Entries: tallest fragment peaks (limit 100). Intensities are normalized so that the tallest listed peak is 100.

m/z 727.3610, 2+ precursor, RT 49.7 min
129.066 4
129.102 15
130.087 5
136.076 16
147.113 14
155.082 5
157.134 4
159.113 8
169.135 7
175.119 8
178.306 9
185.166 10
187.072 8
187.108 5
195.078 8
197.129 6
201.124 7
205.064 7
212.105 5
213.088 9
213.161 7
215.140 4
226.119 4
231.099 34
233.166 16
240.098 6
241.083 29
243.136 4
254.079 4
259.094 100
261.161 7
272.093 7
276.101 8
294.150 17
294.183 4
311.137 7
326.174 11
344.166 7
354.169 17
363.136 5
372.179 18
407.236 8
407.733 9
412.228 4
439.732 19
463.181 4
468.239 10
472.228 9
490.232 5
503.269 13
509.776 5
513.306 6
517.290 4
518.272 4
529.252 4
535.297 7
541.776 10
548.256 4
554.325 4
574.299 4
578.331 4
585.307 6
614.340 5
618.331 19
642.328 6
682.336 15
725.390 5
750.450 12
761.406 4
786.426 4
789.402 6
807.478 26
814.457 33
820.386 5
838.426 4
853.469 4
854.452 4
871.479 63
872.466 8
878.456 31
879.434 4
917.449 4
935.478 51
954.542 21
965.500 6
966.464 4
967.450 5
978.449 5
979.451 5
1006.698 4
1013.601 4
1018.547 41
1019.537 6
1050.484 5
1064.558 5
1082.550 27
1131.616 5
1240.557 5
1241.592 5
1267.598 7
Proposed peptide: EEIFGPVM[Oxidation]QIM[Oxidation]K 99%
Precursor mass error: +5.6 ppm; Matched intensity: 57%; Cleavages seen: 9 of 11; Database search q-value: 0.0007; Measured neutral mass: 1452.707 Da; Order not shown by the fragments: P6-V7
Peak identities: 259.094 = b2, 871.479 = y8-CH4SO, 935.478 = y8, 1018.547 = y9-CH4SO, 231.099 = a2, 814.457 = y7-CH4SO, 878.456 = y7, 241.083 = b2-H2O, 1082.550 = y9, 439.732 = y7^2, 618.331 = y5-CH4SO, 372.179 = b3, 294.150 = y2, 354.169 = b3-H2O, 129.102 = y1-H2O, 682.336 = y5, 147.113 = y1, 468.239 = y8^2, 541.776 = y9^2, 407.733 = y7-CH4SO^2, 472.228 = int. PVM[Oxidation]Q, 407.236 = y3, 344.166 = int. PVM[Oxidation], 535.297 = y4, 130.087 = y1-NH3, 509.776 = y9-CH4SO^2, 518.272 = y4-NH3

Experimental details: The protease used was trypsin. MS instrument: Orbitrap Fusion Lumos.